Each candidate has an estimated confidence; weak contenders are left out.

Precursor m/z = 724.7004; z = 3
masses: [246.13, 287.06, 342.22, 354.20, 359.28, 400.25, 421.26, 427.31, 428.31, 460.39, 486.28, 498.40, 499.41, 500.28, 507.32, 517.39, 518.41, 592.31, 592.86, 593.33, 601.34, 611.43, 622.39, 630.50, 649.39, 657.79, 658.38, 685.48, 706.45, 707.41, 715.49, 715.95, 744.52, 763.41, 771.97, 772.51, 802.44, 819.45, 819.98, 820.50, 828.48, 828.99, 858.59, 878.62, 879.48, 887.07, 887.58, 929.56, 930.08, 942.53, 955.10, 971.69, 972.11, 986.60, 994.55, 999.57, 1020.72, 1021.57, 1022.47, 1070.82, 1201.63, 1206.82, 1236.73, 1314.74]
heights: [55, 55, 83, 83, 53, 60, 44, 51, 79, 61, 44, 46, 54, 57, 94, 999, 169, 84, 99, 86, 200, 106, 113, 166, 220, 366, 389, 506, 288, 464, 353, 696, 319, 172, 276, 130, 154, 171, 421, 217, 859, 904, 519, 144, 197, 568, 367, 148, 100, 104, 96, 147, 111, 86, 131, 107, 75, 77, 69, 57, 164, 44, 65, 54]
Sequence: DNGIGMNRDEVINNIGTIAR (prob. 0.99)
Theoretical neutral mass: 2171.0753 Da
Precursor mass error: +1.9 ppm
Intensity explained: 44%
Bonds covered: 13 of 19
Measured neutral mass: 2171.079 Da
Ions assigned: 246.13 = y2 | 287.06 = b3 | 342.22 = y3-17 | 359.28 = y3 | 400.25 = b4 | 460.39 = y4 | 486.28 = y9^2 | 499.41 = y5-18 | 500.28 = y5-17 | 517.39 = y5 | 518.41 = y5 M+1 | 601.34 = b11^2 | 630.50 = y6 | 657.79 = y12^2 or b12^2 | 744.52 = y7 | 771.97 = b14^2 | 819.45 = b15-18^2 | 828.48 = b15^2 | 858.59 = y8 | 887.07 = y16^2 | 955.10 = b18-18^2 | 971.69 = y9 | 972.11 = y18^2 | 999.57 = b19^2 | 1070.82 = y10 | 1201.63 = b11

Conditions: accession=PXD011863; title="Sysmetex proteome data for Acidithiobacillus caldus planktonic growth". Sample organism: Acidithiobacillus caldus. Sample conditions: material: planktonic cells. The proteins were cleaved with trypsin. Instrument | LTQ Orbitrap Elite. Low-resolution MS/MS; allow 0.5 m/z on fragment masses.